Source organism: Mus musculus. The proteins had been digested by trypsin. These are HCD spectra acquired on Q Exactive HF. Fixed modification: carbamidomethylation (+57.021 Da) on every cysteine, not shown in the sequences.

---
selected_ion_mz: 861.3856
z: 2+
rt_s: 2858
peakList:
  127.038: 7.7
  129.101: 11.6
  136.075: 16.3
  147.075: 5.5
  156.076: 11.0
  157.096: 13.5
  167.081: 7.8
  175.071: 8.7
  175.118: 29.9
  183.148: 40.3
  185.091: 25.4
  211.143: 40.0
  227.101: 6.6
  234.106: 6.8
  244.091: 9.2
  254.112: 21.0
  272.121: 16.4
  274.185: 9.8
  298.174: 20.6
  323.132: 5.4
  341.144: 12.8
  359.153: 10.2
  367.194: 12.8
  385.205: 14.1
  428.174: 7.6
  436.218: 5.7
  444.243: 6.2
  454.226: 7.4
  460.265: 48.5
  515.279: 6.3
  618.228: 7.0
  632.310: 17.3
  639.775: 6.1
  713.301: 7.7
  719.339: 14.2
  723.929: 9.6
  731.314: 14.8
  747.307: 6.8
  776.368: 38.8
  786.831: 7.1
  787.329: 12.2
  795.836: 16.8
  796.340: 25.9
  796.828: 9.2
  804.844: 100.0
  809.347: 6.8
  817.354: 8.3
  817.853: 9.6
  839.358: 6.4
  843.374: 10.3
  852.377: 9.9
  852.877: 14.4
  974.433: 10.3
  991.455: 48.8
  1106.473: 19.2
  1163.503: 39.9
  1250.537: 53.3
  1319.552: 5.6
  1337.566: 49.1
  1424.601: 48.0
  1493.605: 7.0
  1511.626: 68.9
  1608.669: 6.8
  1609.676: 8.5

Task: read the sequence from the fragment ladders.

Given a precursor m/z of 861.3856 and a charge of 2+, the neutral mass equals 1720.757 Da.

y series, C-terminal end first, starting from the mass of water plus a proton (19.018):
y1 175.118: +156.100 = R
y2 274.185: +99.067 = V
y3 460.265: +186.080 = W
y5 632.310: +172.045 = perhaps D + G (order unknown)
y6 719.339: +87.029 = S
y7 776.368: +57.029 = G
y9 991.455: +215.087 = perhaps N + T, or Q + S (order unknown)
y10 1106.473: +115.018 = D
y11 1163.503: +57.030 = G
y12 1250.537: +87.034 = S
y13 1337.566: +87.029 = S
y14 1424.601: +87.035 = S
y15 1511.626: +87.025 = S
y16 1608.669: +97.043 = P
Delta mass, final y ion to intact peptide (MH+): 113.09 = L/I

Reading the b ions from the N-terminus, with a proton (1.007) as the start:
b2 211.143: +210.136 = perhaps L/I + P (order unknown)
b3 298.174: +87.031 = S
b4 385.205: +87.031 = S
b? 731.314: +346.109 = perhaps C(+57.02) + W (order unknown)

Partial sequence: LPSSSSGD<gap 215.087>GS<gap 172.045>WVR. Leu and Ile weigh the same, so both are written L.

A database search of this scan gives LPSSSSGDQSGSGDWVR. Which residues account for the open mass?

215.087 Da is QS, whose residues add up to 215.091.
172.045 Da is GD, whose residues add up to 172.048.
Calculated mass 1720.765 Da; observed 1720.757 Da.

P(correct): 99%
Fragment ions: y16^2 (804.844), y15 (1511.626), y12 (1250.537), y13 (1337.566), y9 (991.455), y3 (460.265), y14 (1424.601), a2 (183.148), b2 (211.143), y11 (1163.503), y7 (776.368), y1 (175.118), y16-17^2 (796.340), PS internal (185.091), PSS-18 internal (254.112), b3 (298.174), y10 (1106.473), y5 (632.310), y16-18^2 (795.836), PSS internal (272.121), b8 (731.314), precursor-17^2 (852.877), y6 (719.339), b4 (385.205), PS-28 internal (157.096), b4-18 (367.194), y9-17 (974.433), PSSS internal (359.153), precursor-18^2 (852.377), y2 (274.185), DQ internal (244.091), SS internal (175.071), y16+i (1609.676), PS-18 internal (167.081), b8-18 (713.301), b5-18 (454.226), y15-18 (1493.605), y16 (1608.669), y15-18^2 (747.307), y13-18 (1319.552), SS-28 internal (147.075)